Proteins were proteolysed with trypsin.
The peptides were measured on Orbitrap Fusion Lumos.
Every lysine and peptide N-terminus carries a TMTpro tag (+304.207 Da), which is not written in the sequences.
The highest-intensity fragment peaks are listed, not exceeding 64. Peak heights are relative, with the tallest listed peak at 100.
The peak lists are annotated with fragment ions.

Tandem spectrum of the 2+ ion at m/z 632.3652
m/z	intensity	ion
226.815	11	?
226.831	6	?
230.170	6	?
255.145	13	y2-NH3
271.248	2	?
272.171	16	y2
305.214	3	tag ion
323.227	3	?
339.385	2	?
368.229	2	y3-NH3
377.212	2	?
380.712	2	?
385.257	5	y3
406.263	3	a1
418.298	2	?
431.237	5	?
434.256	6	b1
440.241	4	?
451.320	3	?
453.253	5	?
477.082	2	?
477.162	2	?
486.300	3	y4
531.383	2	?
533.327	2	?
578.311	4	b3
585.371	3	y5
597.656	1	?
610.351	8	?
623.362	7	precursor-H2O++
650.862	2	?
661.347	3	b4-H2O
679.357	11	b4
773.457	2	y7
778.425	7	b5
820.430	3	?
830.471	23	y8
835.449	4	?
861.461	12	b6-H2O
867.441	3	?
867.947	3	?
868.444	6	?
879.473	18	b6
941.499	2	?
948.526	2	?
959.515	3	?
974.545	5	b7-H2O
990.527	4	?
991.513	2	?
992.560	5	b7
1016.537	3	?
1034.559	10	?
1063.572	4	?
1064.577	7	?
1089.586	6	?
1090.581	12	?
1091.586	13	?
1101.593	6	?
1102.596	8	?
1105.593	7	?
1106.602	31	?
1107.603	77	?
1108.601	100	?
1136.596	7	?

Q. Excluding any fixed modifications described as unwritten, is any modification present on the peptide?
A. No, none.

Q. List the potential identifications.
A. EGSTVTIPR - very strong

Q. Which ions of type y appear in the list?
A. y2, y3, y4, y5, y7 and y8.